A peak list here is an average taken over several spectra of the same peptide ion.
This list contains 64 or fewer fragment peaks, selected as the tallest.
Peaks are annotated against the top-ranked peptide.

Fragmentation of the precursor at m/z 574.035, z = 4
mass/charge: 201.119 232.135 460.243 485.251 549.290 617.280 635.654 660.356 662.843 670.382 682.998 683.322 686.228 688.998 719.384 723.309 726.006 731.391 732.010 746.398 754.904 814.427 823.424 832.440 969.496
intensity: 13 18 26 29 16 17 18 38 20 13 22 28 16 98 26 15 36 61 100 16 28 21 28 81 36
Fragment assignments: 732.01 y20+++, 689.00 y19+++, 832.44 y8, 731.39 y7, 660.36 y6, 969.50 y9, 485.25 y9++, 754.90 y15++, 823.42 y16++, 460.24 y4, 719.38 y14++, 814.43 y8-H2O, 662.84 y13++, 635.65 y18+++, 232.14 y2, 746.40 y15-NH3++, 549.29 y16+++, 201.12 a2
Best hit: VEC[Carbamidomethyl]C[Carbamidomethyl]VHALAQGVHTASIIDGR
Confidence: high
Modifications: carbamidomethylation on C3 and carbamidomethylation on C4
Elemental formula: C95H157N31O31S2
Calculated mass: 2292.1103 Da
Backbone bonds with an ion: 13 of 20

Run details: Taxon: Zea mays. Acquired with CID fragmentation.